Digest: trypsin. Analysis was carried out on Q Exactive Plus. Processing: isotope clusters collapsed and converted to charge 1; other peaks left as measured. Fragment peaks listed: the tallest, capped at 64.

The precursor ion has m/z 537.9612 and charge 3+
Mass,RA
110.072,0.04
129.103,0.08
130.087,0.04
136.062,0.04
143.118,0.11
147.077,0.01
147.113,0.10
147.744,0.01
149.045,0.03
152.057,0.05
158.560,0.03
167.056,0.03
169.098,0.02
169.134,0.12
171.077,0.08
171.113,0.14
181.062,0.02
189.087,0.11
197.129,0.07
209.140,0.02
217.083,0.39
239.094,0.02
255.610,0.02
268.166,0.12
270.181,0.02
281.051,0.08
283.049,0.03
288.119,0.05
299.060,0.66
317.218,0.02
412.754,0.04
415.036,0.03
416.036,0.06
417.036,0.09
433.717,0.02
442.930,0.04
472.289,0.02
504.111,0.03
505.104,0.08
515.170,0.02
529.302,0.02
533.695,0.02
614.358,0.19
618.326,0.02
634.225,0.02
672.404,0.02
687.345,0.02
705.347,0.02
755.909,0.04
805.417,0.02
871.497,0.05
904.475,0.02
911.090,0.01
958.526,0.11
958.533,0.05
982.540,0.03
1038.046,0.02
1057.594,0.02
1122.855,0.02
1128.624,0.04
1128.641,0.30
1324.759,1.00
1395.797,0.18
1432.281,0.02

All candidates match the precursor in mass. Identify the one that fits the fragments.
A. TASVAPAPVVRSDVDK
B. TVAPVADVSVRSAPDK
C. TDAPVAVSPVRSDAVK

The answer is C.

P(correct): 0.99
Assignments: 129.103 = y1-H2O | 130.087 = y1-NH3 | 143.118 = int VA-CO | 147.113 = y1 | 169.098 = int AP | 169.134 = int PV-CO | 171.113 = int VA | 189.087 = a2 | 197.129 = int PV | 217.083 = b2 | 268.166 = int APV | 270.181 = int VAV | 288.119 = b3 | 317.218 = y3 | 529.302 = y10 2+ | 614.358 = y12 2+ | 755.909 = y15 2+ | 871.497 = y8 | 958.533 = y9 | 1057.594 = y10 | 1128.641 = y11 | 1324.759 = y13 | 1395.797 = y14